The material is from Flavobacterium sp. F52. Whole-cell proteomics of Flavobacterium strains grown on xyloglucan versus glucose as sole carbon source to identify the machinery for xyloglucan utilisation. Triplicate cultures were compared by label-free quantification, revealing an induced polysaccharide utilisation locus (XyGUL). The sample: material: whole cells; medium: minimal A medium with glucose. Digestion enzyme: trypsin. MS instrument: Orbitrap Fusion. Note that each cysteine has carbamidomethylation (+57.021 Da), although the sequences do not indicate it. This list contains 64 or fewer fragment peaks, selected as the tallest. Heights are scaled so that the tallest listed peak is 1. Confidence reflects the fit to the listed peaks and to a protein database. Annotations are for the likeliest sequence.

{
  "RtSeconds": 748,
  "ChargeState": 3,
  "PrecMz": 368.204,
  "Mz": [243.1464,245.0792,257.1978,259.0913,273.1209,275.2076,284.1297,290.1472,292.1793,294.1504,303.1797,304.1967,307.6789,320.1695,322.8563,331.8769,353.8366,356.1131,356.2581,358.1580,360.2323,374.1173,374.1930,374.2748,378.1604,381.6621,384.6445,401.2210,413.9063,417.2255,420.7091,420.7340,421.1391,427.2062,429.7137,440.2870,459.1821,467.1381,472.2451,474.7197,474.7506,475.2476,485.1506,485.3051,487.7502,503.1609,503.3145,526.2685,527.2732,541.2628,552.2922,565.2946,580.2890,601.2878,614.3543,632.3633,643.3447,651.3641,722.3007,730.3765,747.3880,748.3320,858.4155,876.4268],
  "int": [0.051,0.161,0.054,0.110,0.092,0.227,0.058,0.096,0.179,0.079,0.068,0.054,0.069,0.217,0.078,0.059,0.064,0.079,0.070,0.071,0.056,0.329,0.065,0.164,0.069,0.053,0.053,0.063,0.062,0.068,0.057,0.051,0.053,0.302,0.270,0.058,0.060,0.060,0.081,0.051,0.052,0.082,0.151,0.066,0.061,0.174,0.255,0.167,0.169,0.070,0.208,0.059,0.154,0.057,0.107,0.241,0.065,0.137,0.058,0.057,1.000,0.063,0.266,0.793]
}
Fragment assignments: 257.20 y2-H2O, 259.09 EE internal, 275.21 y2, 307.68 y5-H2O(2+), 358.16 IED internal, 374.12 EDE internal, 374.19 y6(2+), 374.27 y3, 429.71 y7-H2O(2+), 485.31 y4-H2O, 503.16 EDEE internal, 503.31 y4, 614.35 y5-H2O, 632.36 y5, 747.39 y6, 858.42 y7-H2O, 876.43 y7
Best candidate: IIEDEEVKK (confidence 99%)
PTMs: none; Monoisotopic mass: 1101.5918 Da; Bonds covered: 6 of 8; Precursor neutral mass: 1101.590 Da